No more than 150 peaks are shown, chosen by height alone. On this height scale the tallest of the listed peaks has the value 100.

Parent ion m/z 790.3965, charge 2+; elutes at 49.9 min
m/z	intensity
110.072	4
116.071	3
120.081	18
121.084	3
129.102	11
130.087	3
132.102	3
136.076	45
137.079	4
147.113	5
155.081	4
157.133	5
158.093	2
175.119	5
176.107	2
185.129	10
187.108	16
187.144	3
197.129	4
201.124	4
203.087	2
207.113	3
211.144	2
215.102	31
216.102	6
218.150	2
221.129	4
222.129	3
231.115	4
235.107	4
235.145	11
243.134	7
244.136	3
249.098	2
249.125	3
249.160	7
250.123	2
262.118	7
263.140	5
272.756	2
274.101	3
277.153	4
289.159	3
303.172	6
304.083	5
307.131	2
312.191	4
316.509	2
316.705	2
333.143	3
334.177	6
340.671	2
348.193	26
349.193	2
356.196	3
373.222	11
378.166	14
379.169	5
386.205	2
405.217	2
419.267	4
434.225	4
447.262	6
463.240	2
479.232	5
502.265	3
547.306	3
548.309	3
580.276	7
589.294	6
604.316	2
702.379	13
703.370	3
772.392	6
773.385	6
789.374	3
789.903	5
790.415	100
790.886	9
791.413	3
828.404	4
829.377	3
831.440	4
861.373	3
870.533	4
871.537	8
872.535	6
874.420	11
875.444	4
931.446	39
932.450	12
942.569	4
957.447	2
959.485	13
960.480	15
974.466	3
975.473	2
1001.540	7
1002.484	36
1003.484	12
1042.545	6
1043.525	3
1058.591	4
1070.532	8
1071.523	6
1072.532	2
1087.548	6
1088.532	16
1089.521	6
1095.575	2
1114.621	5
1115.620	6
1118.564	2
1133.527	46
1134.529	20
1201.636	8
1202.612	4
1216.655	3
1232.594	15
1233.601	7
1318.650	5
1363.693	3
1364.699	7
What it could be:
1) LAYVMAGGDLSEPTR (99%)
Chemical formula: C68H110N18O23S; Mass error: +4.6 ppm; Bonds covered: 11 of 14; Measured neutral mass: 1578.778 Da; Order not fixed by the main ion series: L1-A2, G8-D9, P13-T14
Ion assignments:
136.08: Imm-Y
137.08: Imm-Y 13C
157.13: a2
158.09: y1-NH3
175.12: y1
185.13: b2
334.18: int(AYV)
348.19: b3
349.19: b3 13C
356.20: y3-NH3
373.22: y3
419.27: a4
447.26: b4
502.27: y4
589.29: y5
702.38: y6
874.42: y8
931.45: y9
932.45: y9 13C
1002.48: y10
1003.48: y10 13C
1133.53: y11
1134.53: y11 13C
1232.59: y12
1233.60: y12 13C

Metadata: The origin of the sample is Maribacter sp. MAR_2009_72. Sample details: strain: MAR_2009_72 (DSM 29384); material: cells; medium: HaHa_100V with 0.3 g/L casamino acids; treatment: galactose; dose: 2 g/L; time: harvest at OD600 0.25. Protein digestion was performed with trypsin. Spectra were recorded on Q Exactive HF using HCD fragmentation.